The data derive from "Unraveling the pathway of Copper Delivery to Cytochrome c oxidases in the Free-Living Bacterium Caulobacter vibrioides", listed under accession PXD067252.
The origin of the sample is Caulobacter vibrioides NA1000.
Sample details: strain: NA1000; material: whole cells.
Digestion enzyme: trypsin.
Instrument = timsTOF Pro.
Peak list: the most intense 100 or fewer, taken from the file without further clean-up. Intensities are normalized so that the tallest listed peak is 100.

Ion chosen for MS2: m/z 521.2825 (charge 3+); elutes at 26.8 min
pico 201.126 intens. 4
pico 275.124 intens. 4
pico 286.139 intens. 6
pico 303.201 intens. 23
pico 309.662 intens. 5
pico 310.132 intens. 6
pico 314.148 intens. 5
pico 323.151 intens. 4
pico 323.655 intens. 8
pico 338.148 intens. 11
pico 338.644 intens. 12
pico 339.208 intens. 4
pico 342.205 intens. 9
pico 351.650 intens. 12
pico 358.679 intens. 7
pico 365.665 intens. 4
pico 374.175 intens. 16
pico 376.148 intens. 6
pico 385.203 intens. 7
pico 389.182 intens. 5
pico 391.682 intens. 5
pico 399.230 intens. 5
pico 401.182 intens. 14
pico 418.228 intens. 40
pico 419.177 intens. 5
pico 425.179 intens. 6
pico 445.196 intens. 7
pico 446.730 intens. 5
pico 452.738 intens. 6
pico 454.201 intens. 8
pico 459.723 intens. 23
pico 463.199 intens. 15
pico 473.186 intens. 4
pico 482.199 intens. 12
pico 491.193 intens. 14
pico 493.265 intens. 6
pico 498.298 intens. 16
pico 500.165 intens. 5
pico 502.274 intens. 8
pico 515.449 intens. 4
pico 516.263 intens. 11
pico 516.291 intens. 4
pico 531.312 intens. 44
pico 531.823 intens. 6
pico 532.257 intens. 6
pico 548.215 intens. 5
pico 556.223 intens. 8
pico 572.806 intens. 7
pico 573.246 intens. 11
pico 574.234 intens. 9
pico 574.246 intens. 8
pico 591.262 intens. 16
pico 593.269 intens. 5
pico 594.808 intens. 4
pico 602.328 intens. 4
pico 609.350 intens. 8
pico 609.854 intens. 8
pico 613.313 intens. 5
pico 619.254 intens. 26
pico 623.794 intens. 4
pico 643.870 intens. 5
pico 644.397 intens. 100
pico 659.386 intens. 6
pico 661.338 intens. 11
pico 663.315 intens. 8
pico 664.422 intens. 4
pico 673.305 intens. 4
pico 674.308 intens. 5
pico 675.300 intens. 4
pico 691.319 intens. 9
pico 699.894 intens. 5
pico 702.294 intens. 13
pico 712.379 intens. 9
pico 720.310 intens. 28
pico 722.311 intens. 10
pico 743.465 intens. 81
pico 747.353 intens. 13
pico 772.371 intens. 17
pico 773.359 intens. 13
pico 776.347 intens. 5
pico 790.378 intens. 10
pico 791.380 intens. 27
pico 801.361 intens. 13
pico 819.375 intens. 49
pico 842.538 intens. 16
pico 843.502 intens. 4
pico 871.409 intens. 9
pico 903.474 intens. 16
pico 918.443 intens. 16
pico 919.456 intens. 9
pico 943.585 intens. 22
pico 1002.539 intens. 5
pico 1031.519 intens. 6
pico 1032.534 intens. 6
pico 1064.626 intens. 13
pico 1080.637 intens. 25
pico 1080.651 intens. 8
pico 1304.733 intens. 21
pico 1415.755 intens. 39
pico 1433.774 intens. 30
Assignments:
  303.201 y3 +GVK
  418.228 y4 +D
  531.312 y5 +I
  644.397 y6 +L
  743.465 y7 +V
  842.538 y8 +V
  943.585 y9 +T
  1080.637 y10 +H
  609.350 y11^2+ +H
  1304.733 y12 +S
  1433.774 y13 +E
  502.274 y14^3+ +A
  482.199 b5
  619.254 b6 +H
  310.132 b6^2+
  720.310 b7 +T
  819.375 b8 +V
  918.443 b9 +V
  459.723 b9^2+
  1031.519 b10 +L
  516.263 b10^2+
  572.806 b11^2+ +I
  531.823 y10-18^2+
  643.870 y12-18^2+
  1415.755 y13-18
  702.294 b7-18
  351.650 b7-18^2+
  801.361 b8-18
  401.182 b8-18^2+
  454.201 a5
  591.262 a6
  791.380 a8
  275.124 int(HH)
  286.139 int(IDG)
  342.205 int(LID)
  425.179 int(AESH)
  609.854 y11^2+ iso1
First choice: GAESHHTVVLIDGVK [0.99]
PTMs: none
Elemental formula: C68H112N20O22
Mass error: -0.2 ppm
Explained intensity: 63%
Bonds covered: 12 of 14
Source protein: Vitamin B12 receptor (CCNA_01826, A0A0H3C7I0)
Residues: 106-120
Observed mass: 1560.826 Da